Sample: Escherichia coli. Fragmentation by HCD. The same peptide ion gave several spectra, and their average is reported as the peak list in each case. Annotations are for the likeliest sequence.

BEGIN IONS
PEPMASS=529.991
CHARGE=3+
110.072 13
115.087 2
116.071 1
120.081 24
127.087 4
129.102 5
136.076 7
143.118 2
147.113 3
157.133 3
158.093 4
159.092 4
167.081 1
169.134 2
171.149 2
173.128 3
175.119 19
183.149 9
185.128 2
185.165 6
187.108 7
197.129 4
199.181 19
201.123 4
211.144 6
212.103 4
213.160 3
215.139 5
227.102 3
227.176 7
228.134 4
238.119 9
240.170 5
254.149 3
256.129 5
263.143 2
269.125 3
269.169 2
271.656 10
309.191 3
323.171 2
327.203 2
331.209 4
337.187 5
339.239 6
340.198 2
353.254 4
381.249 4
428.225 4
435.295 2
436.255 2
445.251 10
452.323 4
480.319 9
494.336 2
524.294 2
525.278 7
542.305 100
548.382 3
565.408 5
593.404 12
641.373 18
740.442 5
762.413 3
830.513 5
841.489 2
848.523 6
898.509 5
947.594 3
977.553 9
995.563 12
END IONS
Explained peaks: 175.119 = y1 +R, 331.209 = y3 +GV, 445.251 = y4 +N, 542.305 = y5 +P, 271.656 = y5++, 641.373 = y6 +V, 740.442 = y7 +V, 841.489 = y8 +T, 898.509 = y9 +G, 995.563 = y10 +P, 227.176 = b2 +LL, 381.249 = b4 +GP, 494.336 = b5 +I, 593.404 = b6 +V, 848.523 = b9 +PGT, 947.594 = b10 +V, 158.093 = y1-NH3, 428.225 = y4-NH3, 525.278 = y5-NH3, 263.143 = y5-NH3++, 977.553 = y10-H2O, 830.513 = b9-H2O, 199.181 = a2, 353.254 = a4, 565.408 = a6, 169.134 = internal VP-CO, 173.128 = internal TV-CO, 183.149 = internal PI-CO, 185.165 = internal IV-CO, 197.129 = internal VP, 201.123 = internal TV, 211.144 = internal PI, 212.103 = internal PN, 213.160 = internal IV, 238.119 = internal PGT-H2O, 254.149 = internal VPG, 256.129 = internal PGT, 269.125 = internal PNG
Candidate: LLGPIVPGTVVPNGVR
Reliability: 99%
Other candidates: none
Elemental formula: C73H126N20O19
Calculated monoisotopic mass: 1586.9508 Da
Intensity explained: 70%
Bonds covered: 12 of 15
Protein match: 2-methylcitrate dehydratase (prpD, P77243)
Protein positions: 60-75
Protein's organism: Escherichia coli